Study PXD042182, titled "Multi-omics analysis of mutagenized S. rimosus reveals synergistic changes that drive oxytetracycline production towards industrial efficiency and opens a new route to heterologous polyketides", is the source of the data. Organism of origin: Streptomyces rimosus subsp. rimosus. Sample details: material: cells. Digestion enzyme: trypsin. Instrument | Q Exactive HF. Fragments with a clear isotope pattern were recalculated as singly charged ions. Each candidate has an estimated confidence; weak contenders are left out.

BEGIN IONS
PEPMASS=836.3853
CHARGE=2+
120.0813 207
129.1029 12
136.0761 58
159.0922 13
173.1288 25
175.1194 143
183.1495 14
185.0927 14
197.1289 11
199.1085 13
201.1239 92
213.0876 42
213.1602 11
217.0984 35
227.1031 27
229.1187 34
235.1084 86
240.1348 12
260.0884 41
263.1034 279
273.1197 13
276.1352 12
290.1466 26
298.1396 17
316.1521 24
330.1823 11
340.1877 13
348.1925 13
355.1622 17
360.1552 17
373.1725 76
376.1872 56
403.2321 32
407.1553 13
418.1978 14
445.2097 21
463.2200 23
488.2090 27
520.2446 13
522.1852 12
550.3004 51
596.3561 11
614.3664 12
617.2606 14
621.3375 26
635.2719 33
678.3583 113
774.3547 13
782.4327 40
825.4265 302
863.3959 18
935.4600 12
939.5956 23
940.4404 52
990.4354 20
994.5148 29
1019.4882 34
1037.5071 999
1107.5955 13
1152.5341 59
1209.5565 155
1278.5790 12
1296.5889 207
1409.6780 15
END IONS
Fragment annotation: 175.1194 y1, 290.1466 y2, 403.2321 y3, 550.3004 y4, 621.3375 y5, 678.3583 y6, 825.4265 y7, 1037.5071 y9, 1152.5341 y10, 1209.5565 y11, 1296.5889 y12, 1409.6780 y13, 263.1034 b2, 376.1872 b3, 463.2200 b4, 520.2446 b5, 635.2719 b6, 273.1197 y2-NH3, 1019.4882 y9-H2O, 1278.5790 y12-H2O, 445.2097 b4-H2O, 617.2606 b6-H2O, 235.1084 a2, 348.1925 a3, 173.1288 LS-CO internal, 185.0927 DP-CO internal, 201.1239 LS internal, 213.0876 DP internal, 229.1187 DL internal, 260.0884 SGD internal, 276.1352 FGA internal, 298.1396 DLS-H2O internal, 316.1521 DLS internal, 360.1552 PDF internal, 373.1725 DLSG internal, 120.0813 imm(F)
Putative peptide: FDLSGDPDFGAFLDR - 0.99
Modifications: none; Matched intensity: 86%; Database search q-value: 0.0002; Taxon: Streptomyces rimosus; Precursor neutral mass: 1670.756 Da; Residues the ladder does not order: F1-D2, P7-D8